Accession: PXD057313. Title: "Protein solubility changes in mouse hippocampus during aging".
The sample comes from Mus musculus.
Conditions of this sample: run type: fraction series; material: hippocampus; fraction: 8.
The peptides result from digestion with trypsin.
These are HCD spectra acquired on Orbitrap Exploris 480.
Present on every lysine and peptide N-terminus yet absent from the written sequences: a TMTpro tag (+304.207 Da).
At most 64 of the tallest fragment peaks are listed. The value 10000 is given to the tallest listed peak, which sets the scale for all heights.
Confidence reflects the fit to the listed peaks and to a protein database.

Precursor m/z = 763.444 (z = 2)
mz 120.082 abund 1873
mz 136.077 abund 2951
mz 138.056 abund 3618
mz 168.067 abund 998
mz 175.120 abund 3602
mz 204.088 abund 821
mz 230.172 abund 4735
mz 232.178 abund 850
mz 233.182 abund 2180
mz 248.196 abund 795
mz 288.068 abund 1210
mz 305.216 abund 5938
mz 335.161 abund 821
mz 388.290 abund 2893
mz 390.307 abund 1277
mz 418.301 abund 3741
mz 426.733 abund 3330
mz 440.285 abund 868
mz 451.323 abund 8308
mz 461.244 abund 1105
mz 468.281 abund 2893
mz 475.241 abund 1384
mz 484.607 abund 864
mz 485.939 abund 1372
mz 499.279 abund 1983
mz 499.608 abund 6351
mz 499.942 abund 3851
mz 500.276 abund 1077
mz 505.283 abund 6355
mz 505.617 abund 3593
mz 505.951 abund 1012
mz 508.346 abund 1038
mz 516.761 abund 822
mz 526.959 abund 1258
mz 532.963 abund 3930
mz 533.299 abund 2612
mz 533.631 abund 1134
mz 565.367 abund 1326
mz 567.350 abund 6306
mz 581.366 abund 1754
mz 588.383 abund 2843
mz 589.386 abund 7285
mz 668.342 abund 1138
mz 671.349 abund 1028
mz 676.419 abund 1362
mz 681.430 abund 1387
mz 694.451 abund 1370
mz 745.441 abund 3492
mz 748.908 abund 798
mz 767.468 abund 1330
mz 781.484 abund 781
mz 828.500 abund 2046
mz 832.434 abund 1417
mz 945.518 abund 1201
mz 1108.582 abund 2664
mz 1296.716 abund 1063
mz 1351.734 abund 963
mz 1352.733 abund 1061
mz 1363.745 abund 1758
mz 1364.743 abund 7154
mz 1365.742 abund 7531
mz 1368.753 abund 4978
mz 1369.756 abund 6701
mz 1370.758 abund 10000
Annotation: 305.216: intact tag, 418.301: b1+, 175.120: y1+, 136.077: imm(Y), 1108.582: y9+, 581.366: b2+, 832.434: y7+, 694.451: b3+, 390.307: a1+, 945.518: y8+, 781.484: b4+
Hits:
#1 LYLSQNQISR, probability 90%
Formula: C61[13C]7H113N17[15N]2O20; Explained intensity: 15%; Bonds covered: 5 of 9; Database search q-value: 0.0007; Taxon: Mus musculus; Order not shown by the fragments: Q5-S9